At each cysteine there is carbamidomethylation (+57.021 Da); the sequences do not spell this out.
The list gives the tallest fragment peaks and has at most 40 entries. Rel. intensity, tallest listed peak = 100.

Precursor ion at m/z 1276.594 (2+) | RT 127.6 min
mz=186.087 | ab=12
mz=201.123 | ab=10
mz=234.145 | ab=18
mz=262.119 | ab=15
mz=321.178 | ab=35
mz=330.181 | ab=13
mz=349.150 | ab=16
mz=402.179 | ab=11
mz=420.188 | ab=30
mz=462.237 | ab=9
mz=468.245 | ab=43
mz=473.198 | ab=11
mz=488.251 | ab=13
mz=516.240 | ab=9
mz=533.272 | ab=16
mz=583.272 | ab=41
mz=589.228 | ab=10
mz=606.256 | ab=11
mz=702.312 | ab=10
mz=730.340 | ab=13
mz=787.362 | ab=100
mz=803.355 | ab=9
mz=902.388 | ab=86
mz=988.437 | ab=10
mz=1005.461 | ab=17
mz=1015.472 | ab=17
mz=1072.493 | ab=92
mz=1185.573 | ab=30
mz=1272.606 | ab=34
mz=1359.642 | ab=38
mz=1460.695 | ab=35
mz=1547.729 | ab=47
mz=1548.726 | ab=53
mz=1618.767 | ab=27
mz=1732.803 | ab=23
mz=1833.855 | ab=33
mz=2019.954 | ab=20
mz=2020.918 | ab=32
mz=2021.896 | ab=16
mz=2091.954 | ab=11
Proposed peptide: ISFNAGETNASTSSLGIDGFDFSSK 0.99
Chemical formula: C110H166N28O42; Explained intensity: 87%; Bonds covered: 20 of 24; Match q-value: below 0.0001; Precursor neutral mass: 2551.173 Da; Residues whose order the peaks leave open: I1-S2, F3-N4, G6-E7, S24-K25
Annotated peaks: 186.087 is internal NA | 201.123 is b(2) | 234.145 is y(2) | 262.119 is internal FN | 321.178 is y(3) | 330.181 is b(3)-H2O | 349.150 is internal SFN | 420.188 is internal SFNA | 462.237 is b(4) | 468.245 is y(4) | 516.240 is b(5)-NH3 | 533.272 is b(5) | 583.272 is y(5) | 702.312 is b(7)-NH3 | 730.340 is y(6) | 787.362 is y(7) | 803.355 is b(8)-NH3 | 902.388 is y(8) | 988.437 is b(10)-NH3 | 1005.461 is b(10) | 1015.472 is y(9) | 1072.493 is y(10) | 1185.573 is y(11) | 1272.606 is y(12) | 1359.642 is y(13) | 1460.695 is y(14) | 1547.729 is y(15) | 1548.726 is y(15) isotope | 1618.767 is y(16) | 1732.803 is y(17) | 1833.855 is y(18)

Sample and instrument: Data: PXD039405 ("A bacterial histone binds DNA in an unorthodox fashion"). Conditions of this sample: organism: Bdellovibrio bacteriovorus; material: cells; extract: whole cell extract; method: Q Exactive, HCD, 120 min gradient. The enzyme used for digestion was trypsin. MS/MS fragmentation: HCD.